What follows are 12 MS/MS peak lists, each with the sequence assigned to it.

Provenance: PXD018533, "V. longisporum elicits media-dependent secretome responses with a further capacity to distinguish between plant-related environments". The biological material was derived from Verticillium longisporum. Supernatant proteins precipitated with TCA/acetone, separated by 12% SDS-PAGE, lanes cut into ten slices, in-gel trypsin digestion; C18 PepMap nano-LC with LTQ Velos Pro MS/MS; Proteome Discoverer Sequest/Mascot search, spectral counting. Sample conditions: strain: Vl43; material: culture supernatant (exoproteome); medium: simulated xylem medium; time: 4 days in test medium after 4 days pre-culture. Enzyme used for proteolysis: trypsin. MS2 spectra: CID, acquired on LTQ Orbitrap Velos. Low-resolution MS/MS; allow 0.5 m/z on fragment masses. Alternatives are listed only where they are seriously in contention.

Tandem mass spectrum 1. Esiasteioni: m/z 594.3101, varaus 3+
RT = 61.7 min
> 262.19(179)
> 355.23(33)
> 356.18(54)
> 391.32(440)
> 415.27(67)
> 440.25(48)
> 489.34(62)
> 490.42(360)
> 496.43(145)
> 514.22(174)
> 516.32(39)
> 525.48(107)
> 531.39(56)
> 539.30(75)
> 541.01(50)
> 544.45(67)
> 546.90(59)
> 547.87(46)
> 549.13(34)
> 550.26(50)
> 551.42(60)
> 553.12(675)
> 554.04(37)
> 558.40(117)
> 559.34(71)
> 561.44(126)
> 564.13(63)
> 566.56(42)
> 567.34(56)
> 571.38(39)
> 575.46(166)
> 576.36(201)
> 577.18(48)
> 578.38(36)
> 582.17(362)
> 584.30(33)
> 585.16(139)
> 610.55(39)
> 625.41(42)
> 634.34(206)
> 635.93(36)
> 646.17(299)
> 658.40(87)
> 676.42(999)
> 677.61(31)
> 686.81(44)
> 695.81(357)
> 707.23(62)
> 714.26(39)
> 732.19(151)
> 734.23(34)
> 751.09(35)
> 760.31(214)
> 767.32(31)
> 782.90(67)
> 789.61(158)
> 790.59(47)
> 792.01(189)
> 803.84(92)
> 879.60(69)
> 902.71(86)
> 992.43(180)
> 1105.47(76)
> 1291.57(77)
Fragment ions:
m/z 262.19: y2+
m/z 391.32: y3+
m/z 490.42: y4+
m/z 561.44: y5+
m/z 676.42: y6+
m/z 789.61: y7+
m/z 902.71: y8+
m/z 525.48: y9++
m/z 634.34: y11++
m/z 792.01: y14++
m/z 415.27: b4+
m/z 514.22: b5+
m/z 585.16: b6+
m/z 879.60: b8+
m/z 440.25: b8++
m/z 992.43: b9+
m/z 553.12: b10++
m/z 1291.57: b12+
m/z 646.17: b12++
m/z 695.81: b13++
m/z 760.31: b14++
m/z 803.84: b15++
m/z 658.40: y6-H2O+
m/z 496.43: b5-H2O+
m/z 567.34: b6-H2O+
m/z 677.61: y6+ iso1
m/z 790.59: y7+ iso1
Ranked matches:
1. VVDTVAFM(ox)LIDAVESR: 0.99
Theoretical neutral mass: 1779.9077 Da
Cleavages seen: 13 of 15
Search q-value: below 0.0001

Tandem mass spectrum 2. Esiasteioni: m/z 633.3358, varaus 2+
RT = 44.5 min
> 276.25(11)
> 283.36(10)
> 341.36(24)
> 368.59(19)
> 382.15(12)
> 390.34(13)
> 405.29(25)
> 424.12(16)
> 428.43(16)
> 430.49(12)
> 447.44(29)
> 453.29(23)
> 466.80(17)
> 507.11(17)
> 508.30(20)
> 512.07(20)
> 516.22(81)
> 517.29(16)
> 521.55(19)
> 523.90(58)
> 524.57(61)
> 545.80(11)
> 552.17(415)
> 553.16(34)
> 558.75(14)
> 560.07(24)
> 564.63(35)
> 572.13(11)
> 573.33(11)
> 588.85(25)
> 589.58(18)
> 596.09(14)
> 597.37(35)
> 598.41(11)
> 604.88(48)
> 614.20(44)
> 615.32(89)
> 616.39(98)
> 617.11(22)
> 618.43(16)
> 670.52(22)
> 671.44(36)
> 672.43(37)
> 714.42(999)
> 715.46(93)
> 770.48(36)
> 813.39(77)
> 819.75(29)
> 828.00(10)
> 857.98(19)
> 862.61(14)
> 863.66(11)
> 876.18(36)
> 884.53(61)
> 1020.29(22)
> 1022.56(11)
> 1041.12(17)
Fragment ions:
m/z 447.44: y5+
m/z 714.42: y8+
m/z 813.39: y9+
m/z 884.53: y10+
m/z 516.22: y11++
m/z 453.29: b4+
m/z 552.17: b5+
m/z 553.16: b5+ iso1
m/z 715.46: y8+ iso1
Ranked matches:
1. YAFAVPGLGGSAR: 0.99
Theoretical neutral mass: 1264.6564 Da
Cleavages seen: 5 of 12
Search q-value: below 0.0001

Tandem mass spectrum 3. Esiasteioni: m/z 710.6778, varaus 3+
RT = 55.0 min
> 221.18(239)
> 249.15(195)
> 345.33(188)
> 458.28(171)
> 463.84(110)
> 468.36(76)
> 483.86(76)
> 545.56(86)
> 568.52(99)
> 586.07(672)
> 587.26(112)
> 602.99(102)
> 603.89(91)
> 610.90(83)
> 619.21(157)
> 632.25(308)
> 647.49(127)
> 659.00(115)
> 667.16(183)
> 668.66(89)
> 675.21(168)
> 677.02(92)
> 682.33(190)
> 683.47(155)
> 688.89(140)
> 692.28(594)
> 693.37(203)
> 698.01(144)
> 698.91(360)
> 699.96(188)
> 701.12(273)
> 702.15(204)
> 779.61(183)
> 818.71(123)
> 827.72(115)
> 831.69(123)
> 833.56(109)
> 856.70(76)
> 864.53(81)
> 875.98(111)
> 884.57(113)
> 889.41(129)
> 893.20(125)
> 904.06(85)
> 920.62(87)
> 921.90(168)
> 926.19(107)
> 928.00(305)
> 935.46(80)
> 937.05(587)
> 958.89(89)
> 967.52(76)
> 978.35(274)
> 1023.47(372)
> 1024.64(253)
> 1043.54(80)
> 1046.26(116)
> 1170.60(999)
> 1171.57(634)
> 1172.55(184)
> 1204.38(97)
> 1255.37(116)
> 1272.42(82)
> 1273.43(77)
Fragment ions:
m/z 345.33: y3+
m/z 458.28: y4+
m/z 545.56: y5+
m/z 632.25: y6+
m/z 779.61: y7+
m/z 463.84: y8++
m/z 831.69: y15++
m/z 937.05: y17++
m/z 1204.38: b12+
m/z 602.99: b12++
m/z 921.90: b18++
m/z 978.35: b19++
m/z 928.00: y17-H2O++
m/z 884.57: b17-H2O++
Ranked matches:
1. SGIPNTGDVDFTFM(ox)SSLGLR: 0.90
Theoretical neutral mass: 2129.0099 Da
Cleavages seen: 10 of 19
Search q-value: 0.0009

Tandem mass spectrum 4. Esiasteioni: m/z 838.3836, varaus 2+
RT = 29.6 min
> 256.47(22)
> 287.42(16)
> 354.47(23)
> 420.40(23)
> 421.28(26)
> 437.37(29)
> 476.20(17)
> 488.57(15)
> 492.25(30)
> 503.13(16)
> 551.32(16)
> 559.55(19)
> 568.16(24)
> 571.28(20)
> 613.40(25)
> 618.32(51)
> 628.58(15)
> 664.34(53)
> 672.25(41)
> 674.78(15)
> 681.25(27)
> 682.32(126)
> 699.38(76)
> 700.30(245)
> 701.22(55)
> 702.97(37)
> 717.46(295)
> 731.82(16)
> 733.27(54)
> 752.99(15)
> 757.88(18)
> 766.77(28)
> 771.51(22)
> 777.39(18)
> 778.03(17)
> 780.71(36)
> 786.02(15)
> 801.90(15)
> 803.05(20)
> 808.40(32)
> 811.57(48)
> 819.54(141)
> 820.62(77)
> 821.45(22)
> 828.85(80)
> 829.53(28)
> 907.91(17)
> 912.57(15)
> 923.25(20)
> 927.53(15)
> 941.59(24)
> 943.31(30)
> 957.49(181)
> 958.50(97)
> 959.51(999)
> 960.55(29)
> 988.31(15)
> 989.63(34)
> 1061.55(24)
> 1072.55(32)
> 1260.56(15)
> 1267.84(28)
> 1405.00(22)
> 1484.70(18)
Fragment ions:
m/z 618.32: y5+
m/z 733.27: y6+
m/z 959.51: y8+
m/z 1072.55: y9+
m/z 717.46: b7+
m/z 943.31: b9+
m/z 941.59: y8-H2O+
m/z 699.38: b7-H2O+
m/z 700.30: b7-NH3+
m/z 829.53: precursor-H2O++
m/z 701.22: b7-NH3+ iso1
m/z 960.55: y8+ iso1
Ranked matches:
1. GESESNIPEDC(cam)VAIR: 0.90
Theoretical neutral mass: 1674.7519 Da
Cleavages seen: 4 of 14
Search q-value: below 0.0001

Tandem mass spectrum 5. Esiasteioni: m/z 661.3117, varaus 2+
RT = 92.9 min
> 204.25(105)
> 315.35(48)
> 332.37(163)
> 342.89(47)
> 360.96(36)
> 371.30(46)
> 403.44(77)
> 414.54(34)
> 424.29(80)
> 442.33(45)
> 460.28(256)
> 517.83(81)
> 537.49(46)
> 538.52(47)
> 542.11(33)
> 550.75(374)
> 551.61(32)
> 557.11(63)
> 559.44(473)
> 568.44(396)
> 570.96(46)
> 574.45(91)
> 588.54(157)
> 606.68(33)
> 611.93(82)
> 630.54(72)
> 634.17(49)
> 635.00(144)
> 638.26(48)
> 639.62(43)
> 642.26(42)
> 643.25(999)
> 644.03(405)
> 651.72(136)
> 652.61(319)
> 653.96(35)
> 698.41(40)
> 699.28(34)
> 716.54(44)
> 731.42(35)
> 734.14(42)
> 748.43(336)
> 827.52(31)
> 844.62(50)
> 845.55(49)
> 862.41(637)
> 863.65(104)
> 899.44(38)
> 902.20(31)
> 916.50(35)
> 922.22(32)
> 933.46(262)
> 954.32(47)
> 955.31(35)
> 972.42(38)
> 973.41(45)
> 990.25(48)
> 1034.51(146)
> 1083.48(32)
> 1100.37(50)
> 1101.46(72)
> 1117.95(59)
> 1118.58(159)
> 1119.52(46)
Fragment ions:
m/z 204.25: y2+
m/z 332.37: y3+
m/z 403.44: y4+
m/z 588.54: y6+
m/z 748.43: y7+
m/z 933.46: y9+
m/z 1034.51: y10+
m/z 517.83: y10++
m/z 568.44: y11++
m/z 611.93: y12++
m/z 574.45: b6+
m/z 1118.58: b11+
m/z 315.35: y3-NH3+
m/z 731.42: y7-NH3+
m/z 916.50: y9-NH3+
m/z 559.44: y11-H2O++
m/z 371.30: b4-H2O+
m/z 972.42: b10-H2O+
m/z 973.41: b10-NH3+
m/z 1101.46: b11-NH3+
m/z 460.28: b5+ or y5+
m/z 862.41: y8+ or b8+
m/z 652.61: precursor-H2O++
m/z 1119.52: b11+ iso1
Ranked matches:
1. VSTTANC(cam)QGAQGK: 0.99
Theoretical neutral mass: 1320.6092 Da
Cleavages seen: 9 of 12
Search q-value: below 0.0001

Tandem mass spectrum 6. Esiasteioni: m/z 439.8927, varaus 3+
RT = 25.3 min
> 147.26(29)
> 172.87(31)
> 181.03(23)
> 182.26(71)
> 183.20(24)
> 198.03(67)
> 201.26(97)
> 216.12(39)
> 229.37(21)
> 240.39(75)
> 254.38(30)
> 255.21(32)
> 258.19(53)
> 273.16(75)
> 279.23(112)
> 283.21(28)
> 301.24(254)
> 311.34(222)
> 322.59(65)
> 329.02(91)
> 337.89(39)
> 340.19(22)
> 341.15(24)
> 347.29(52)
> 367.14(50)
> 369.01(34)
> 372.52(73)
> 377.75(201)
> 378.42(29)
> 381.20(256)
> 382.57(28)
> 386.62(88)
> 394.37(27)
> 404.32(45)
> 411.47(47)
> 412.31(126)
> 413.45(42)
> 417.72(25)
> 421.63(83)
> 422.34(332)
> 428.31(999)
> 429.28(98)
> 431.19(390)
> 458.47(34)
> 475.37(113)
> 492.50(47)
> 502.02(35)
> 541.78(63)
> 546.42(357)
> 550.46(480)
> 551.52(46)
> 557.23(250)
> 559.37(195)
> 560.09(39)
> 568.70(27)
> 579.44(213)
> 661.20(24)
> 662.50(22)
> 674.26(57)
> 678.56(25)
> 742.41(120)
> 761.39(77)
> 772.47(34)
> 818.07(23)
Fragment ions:
m/z 147.26: y1+
m/z 347.29: y3+
m/z 475.37: y4+
m/z 546.42: y5+
m/z 337.89: y6++
m/z 761.39: y7+
m/z 381.20: y7++
m/z 502.02: y9++
m/z 559.37: y10++
m/z 201.26: b2+
m/z 557.23: b5+
m/z 279.23: b5++
m/z 772.47: b7+
m/z 386.62: b7++
m/z 422.34: b8++
m/z 550.46: y10-H2O++
m/z 377.75: b7-H2O++
Ranked matches:
1. AEDLQSQAQSLK: 0.99
Theoretical neutral mass: 1316.6572 Da
Cleavages seen: 8 of 11
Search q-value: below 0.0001

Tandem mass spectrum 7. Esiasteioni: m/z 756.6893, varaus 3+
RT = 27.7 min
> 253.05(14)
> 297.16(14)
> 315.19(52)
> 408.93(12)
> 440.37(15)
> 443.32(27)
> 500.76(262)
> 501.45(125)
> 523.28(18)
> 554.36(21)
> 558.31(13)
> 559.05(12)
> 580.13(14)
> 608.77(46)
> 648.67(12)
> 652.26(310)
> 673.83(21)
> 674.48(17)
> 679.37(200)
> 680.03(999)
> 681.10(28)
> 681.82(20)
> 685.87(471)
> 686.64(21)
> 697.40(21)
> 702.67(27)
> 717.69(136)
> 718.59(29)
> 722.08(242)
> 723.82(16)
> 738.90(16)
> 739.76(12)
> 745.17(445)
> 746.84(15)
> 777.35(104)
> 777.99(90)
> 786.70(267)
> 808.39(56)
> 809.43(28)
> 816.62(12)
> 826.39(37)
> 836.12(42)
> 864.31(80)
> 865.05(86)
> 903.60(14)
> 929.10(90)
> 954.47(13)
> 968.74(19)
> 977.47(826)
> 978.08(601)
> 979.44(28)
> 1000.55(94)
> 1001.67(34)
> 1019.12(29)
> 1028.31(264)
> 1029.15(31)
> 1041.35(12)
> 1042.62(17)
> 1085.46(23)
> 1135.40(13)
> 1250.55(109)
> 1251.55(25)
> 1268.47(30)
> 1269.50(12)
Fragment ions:
m/z 554.36: y5+
m/z 1000.55: y9+
m/z 500.76: y9++
m/z 608.77: y11++
m/z 722.08: y13++
m/z 786.70: y14++
m/z 836.12: y15++
m/z 864.31: y16++
m/z 929.10: y17++
m/z 977.47: y18++
m/z 652.26: y18+++
m/z 1028.31: y19++
m/z 685.87: y19+++
m/z 315.19: b3+
m/z 697.40: b7+
m/z 826.39: b8+
m/z 1268.47: b12+
m/z 777.35: y14-H2O++
m/z 1019.12: y19-H2O++
m/z 679.37: b7-H2O+
m/z 808.39: b8-H2O+
m/z 1250.55: b12-H2O+
m/z 1001.67: y9+ iso1
m/z 1269.50: b12+ iso1
Ranked matches:
1. VNTPEGVEPETDPSVYNGHAR: 0.99
Theoretical neutral mass: 2267.0455 Da
Cleavages seen: 10 of 20
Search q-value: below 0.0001

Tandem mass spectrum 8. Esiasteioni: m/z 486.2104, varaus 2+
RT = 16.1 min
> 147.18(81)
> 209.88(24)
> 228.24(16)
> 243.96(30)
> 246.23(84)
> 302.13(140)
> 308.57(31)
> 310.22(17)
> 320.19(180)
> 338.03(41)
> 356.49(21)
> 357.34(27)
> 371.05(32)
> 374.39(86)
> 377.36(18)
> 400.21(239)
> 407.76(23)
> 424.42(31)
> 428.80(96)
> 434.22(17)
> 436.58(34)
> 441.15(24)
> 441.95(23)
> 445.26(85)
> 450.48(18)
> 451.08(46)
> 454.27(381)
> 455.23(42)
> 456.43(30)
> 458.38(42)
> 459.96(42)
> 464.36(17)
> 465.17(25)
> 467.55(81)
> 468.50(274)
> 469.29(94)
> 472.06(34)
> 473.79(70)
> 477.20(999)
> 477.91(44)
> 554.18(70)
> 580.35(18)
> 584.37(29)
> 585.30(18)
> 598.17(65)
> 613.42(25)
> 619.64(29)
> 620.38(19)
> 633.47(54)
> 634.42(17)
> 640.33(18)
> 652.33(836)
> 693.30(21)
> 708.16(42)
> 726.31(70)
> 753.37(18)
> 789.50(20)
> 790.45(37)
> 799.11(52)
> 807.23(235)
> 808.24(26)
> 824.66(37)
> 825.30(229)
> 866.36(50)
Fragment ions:
m/z 147.18: y1+
m/z 246.23: y2+
m/z 374.39: y3+
m/z 652.33: y5+
m/z 400.21: y6++
m/z 428.80: y7++
m/z 320.19: b3+
m/z 598.17: b5+
m/z 726.31: b6+
m/z 825.30: b7+
m/z 357.34: y3-NH3+
m/z 302.13: b3-H2O+
m/z 465.17: b4-H2O+
m/z 708.16: b6-H2O+
m/z 807.23: b7-H2O+
m/z 477.20: precursor-H2O++
Ranked matches:
1. DGM(ox)YDQVK: 0.99
Theoretical neutral mass: 970.4066 Da
Cleavages seen: 6 of 7
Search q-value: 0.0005

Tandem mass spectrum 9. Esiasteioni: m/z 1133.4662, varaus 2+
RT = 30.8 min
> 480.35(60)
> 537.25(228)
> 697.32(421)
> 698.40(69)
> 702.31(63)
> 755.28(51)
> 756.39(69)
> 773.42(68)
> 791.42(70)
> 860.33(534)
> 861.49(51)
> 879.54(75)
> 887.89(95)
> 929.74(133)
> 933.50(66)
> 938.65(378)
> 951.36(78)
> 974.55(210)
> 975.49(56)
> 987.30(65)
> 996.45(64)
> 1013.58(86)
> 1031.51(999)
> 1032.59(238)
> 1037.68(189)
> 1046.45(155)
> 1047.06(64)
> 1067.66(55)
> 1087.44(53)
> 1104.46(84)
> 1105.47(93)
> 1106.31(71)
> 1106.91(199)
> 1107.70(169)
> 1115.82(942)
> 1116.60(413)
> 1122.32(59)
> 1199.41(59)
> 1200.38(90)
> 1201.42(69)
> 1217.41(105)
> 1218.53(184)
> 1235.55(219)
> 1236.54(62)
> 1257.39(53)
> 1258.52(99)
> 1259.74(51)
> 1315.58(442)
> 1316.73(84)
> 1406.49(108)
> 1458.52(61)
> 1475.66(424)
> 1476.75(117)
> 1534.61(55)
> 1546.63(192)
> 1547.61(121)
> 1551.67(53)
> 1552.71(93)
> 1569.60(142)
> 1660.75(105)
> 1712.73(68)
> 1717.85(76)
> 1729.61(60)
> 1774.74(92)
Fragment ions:
m/z 480.35: y4+
m/z 537.25: y5+
m/z 697.32: y6+
m/z 860.33: y7+
m/z 974.55: y8+
m/z 1031.51: y9+
m/z 1258.52: y11+
m/z 1315.58: y12+
m/z 1475.66: y13+
m/z 1546.63: y14+
m/z 1660.75: y15+
m/z 1717.85: y16+
m/z 1774.74: y17+
m/z 887.89: y17++
m/z 938.65: y18++
m/z 1046.45: y20++
m/z 791.42: b9+
m/z 951.36: b10+
m/z 1122.32: b12+
m/z 1235.55: b13+
m/z 1406.49: b15+
m/z 1569.60: b16+
m/z 1729.61: b17+
m/z 1458.52: y13-NH3+
m/z 1037.68: y20-H2O++
m/z 702.31: b8-H2O+
m/z 773.42: b9-H2O+
m/z 1104.46: b12-H2O+
m/z 1105.47: b12-NH3+
m/z 1217.41: b13-H2O+
m/z 1218.53: b13-NH3+
m/z 1551.67: b16-H2O+
m/z 1712.73: b17-NH3+
m/z 698.40: y6+ iso1
m/z 861.49: y7+ iso1
m/z 975.49: y8+ iso1
m/z 1032.59: y9+ iso1
m/z 1106.31: b12-NH3+ iso1
m/z 1236.54: b13+ iso1
m/z 1316.73: y12+ iso1
m/z 1476.75: y13+ iso1
m/z 1547.61: y14+ iso1
Ranked matches:
1. SSTDTGGNAC(cam)GNLGNYC(cam)GGTFR: 0.99
Theoretical neutral mass: 2264.9175 Da
Cleavages seen: 16 of 21
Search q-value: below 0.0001

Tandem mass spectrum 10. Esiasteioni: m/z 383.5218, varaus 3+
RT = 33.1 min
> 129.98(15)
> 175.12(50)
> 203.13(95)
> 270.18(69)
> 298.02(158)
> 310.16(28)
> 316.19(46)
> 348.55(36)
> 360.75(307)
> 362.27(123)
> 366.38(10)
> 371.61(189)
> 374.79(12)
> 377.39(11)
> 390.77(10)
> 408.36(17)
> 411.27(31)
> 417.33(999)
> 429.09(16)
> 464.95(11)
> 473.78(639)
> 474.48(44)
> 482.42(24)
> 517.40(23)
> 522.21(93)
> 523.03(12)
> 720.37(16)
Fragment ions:
m/z 482.42: y3+
m/z 310.16: y4++
m/z 720.37: y5+
m/z 360.75: y5++
m/z 417.33: y6++
m/z 473.78: y7++
m/z 517.40: y8++
m/z 203.13: b2+
m/z 316.19: b3+
m/z 411.27: b4-H2O+
Ranked matches:
1. DSILTHC(cam)FR: 0.99
Theoretical neutral mass: 1147.5444 Da
Cleavages seen: 6 of 8
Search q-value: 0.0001

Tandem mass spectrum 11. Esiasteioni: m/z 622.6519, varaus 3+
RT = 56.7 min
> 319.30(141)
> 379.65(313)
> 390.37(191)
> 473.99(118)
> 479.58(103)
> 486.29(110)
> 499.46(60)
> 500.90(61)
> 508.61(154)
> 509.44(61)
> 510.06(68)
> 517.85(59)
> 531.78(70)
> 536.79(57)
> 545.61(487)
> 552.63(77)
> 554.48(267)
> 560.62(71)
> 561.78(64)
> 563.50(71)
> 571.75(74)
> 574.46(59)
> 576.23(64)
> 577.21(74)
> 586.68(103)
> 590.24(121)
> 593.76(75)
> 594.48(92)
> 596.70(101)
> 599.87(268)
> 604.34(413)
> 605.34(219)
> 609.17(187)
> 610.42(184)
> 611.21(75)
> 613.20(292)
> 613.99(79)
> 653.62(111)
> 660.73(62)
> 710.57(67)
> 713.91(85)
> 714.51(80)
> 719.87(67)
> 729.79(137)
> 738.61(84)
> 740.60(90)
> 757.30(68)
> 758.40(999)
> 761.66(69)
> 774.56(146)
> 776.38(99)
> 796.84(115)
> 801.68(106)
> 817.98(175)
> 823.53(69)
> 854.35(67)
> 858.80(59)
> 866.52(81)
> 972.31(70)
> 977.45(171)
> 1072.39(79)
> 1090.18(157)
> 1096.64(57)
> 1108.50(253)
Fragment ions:
m/z 319.30: y3+
m/z 390.37: y4+
m/z 590.24: y6+
m/z 758.40: y8+
m/z 379.65: y8++
m/z 801.68: y16++
m/z 823.53: b7+
m/z 1108.50: b10+
m/z 774.56: b15++
m/z 817.98: b16++
m/z 486.29: y5-NH3+
m/z 977.45: b9-H2O+
m/z 545.61: b10-H2O++
m/z 594.48: b11-H2O++
Ranked matches:
1. TYDGWSLATIPASIASGR: 0.99
Theoretical neutral mass: 1864.9319 Da
Cleavages seen: 7 of 17
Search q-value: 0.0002

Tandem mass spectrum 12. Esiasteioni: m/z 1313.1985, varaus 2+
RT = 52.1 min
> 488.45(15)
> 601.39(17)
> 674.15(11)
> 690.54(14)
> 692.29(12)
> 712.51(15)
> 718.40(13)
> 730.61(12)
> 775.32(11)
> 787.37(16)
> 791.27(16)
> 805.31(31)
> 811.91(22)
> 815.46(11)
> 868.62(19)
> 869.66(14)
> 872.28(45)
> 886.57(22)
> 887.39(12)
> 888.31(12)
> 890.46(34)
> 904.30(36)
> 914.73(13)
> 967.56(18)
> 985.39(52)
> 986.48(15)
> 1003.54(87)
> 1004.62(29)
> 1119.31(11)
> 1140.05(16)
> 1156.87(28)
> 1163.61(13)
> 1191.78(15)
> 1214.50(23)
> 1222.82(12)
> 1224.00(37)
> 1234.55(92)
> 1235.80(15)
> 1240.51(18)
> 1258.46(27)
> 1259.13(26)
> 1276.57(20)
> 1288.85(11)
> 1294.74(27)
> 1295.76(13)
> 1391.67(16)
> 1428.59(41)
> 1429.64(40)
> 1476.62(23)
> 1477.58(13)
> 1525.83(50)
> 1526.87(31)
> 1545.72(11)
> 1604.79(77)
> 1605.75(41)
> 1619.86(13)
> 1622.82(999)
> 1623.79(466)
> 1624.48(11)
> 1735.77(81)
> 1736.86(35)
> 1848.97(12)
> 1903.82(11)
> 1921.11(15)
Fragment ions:
m/z 1234.55: y11+
m/z 1428.59: y13+
m/z 1525.83: y14+
m/z 1622.82: y15+
m/z 811.91: y15++
m/z 1735.77: y16+
m/z 1156.87: y22++
m/z 1214.50: y23++
m/z 890.46: b9+
m/z 1003.54: b10+
m/z 904.30: y8-H2O+
m/z 1604.79: y15-H2O+
m/z 872.28: b9-H2O+
m/z 985.39: b10-H2O+
m/z 986.48: b10-H2O+ iso1
m/z 1004.62: b10+ iso1
m/z 1429.64: y13+ iso1
m/z 1526.87: y14+ iso1
m/z 1623.79: y15+ iso1
m/z 1736.86: y16+ iso1
Ranked matches:
1. VVDASSFALLPPGHPQSTVYVLAEK: 0.90
Theoretical neutral mass: 2624.3850 Da
Cleavages seen: 7 of 24
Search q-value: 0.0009